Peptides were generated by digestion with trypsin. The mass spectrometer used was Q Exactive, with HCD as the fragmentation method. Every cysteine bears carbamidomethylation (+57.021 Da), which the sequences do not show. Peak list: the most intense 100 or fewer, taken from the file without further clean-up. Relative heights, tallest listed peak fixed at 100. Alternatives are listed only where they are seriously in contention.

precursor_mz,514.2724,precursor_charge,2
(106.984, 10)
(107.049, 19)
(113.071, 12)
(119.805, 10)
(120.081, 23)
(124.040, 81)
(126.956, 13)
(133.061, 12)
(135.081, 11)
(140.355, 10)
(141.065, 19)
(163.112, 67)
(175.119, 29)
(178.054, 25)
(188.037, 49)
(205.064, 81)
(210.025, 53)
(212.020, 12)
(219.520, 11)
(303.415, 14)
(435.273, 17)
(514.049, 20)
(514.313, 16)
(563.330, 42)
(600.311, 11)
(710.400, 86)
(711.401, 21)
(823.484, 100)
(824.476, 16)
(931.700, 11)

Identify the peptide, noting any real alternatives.
GM(ox)IFQFIR 0.99

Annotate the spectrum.
120.081 imm(F), 141.065 b2-CH4SO, 175.119 y1, 205.064 b2, 435.273 y3, 563.330 y4, 710.400 y5, 711.401 y5 13C, 823.484 y6

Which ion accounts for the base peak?
The peak at m/z 823.484 is y6: the last 6 residues (IFQFIR), charge 1+.

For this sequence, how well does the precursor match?
The calculated m/z is 514.2733, so the error is -1.8 ppm.